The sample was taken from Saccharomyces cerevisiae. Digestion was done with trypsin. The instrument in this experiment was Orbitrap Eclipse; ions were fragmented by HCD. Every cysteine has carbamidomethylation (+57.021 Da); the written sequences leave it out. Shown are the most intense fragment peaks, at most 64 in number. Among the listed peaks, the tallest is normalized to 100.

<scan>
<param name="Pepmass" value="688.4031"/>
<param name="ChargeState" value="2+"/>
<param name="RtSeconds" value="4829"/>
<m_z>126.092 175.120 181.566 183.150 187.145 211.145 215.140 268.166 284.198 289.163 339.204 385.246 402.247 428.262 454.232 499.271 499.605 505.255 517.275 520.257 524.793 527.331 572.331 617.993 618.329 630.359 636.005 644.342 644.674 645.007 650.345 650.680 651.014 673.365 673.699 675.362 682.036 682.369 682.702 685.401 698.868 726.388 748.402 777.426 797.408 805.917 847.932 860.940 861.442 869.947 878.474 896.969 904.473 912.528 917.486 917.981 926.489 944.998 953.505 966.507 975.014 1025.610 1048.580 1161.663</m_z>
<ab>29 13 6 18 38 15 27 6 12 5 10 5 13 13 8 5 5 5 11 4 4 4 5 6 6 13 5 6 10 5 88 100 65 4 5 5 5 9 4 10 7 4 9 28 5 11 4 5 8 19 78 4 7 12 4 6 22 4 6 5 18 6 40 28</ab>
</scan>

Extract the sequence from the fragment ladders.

A neutral mass of 1374.792 Da follows from the precursor at m/z 688.4031 with charge 2+.

y series (read from the C-terminus; start 19.018, water plus a proton):
y1 175.120: +156.102 = R
y2 289.163: +114.043 = N
y3 402.247: +113.084 = L/I
y4 517.275: +115.028 = D
y5 630.359: +113.084 = L/I
y6 777.426: +147.067 = F
y7 878.474: +101.048 = T
y 1048.580: +170.106 = a mass that would fit A + V, or G + L/I
y 1161.663: +113.083 = L/I
The last y ion falls 214.14 short of MH+, which corresponds to a mass that would fit L/I + T

Reading, N- to C-terminus: [214.14 Da]L[170.106 Da]TFLDLNR (unresolved stretches are given as masses). Leu and Ile weigh the same, so both are written L.

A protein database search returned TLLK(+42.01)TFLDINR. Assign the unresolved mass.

TL accounts for the 214.14 gap (calc. 214.132).
K(+42.01) accounts for the 170.106 gap (calc. 170.106).
The peptide's calculated mass is 1374.787 Da.

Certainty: almost certain
Peak identities: imm K(ac)-NH3 = 126.092 | y1 = 175.120 | a2 = 187.145 | b2 = 215.140 | y2 = 289.163 | int LK(+42.01)T = 385.246 | y3 = 402.247 | y4 = 517.275 | y8²⁺ = 524.793 | y9-H2O²⁺ = 572.331 | y5 = 630.359 | y6 = 777.426 | y7-NH3 = 861.442 | y7 = 878.474 | y8 = 1048.580 | y9 = 1161.663